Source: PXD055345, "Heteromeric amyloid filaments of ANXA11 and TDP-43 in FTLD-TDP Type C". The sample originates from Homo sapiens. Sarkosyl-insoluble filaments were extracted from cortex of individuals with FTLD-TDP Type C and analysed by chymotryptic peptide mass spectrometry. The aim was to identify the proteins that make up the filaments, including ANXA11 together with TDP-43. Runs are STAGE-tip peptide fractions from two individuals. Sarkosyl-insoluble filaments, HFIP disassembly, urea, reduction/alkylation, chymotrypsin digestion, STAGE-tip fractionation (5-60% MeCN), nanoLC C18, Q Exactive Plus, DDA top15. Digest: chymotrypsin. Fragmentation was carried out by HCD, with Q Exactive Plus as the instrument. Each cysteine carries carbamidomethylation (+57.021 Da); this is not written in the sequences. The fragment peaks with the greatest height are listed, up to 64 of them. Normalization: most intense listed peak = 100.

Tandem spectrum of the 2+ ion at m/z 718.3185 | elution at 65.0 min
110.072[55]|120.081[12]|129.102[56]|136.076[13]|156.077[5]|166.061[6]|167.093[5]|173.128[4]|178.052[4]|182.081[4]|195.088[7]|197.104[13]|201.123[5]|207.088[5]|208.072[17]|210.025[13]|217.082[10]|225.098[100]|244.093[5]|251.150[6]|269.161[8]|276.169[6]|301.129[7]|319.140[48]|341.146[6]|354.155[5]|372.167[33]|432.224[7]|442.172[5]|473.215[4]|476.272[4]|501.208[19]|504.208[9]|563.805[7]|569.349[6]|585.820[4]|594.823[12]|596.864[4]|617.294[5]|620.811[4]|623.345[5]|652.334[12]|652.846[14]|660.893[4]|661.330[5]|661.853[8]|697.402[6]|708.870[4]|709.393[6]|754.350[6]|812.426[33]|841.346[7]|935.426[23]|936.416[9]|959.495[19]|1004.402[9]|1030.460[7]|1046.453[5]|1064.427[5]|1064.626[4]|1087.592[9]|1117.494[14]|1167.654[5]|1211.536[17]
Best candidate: SHFEPNEYIHY (confident, 99%)
Mods: none; Formula: C67H86N16O20; Error: +1.4 ppm; Intensity explained: 56%; Bond coverage: 7 of 10; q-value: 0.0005; Protein match: Aconitate hydratase, mitochondrial (ACO2, Q99798); Residues: 35-45; Organism: Homo sapiens; Precursor neutral mass: 1434.622 Da; Specificity: one end was not made by the enzyme; Residues whose order the peaks leave open: S1-H2, P5-E7
Peak assignments: H immonium = 110.072, F immonium = 120.081, Y immonium = 136.076, y1 = 182.081, a2 = 197.104, b2-18 = 207.088, b2 = 225.098, int. NE = 244.093, int. IH = 251.150, y2-18 = 301.129, y2 = 319.140, int. EPN = 341.146, b3-18 = 354.155, b3 = 372.167, y3 = 432.224, a4 = 473.215, b4 = 501.208, int. PNEY = 504.208, int. PNEYI = 617.294, int. PNEYIH = 754.350, b7 = 841.346, y7 = 935.426, b8 = 1004.402, y8-18 = 1046.453, b9 = 1117.494, y9 = 1211.536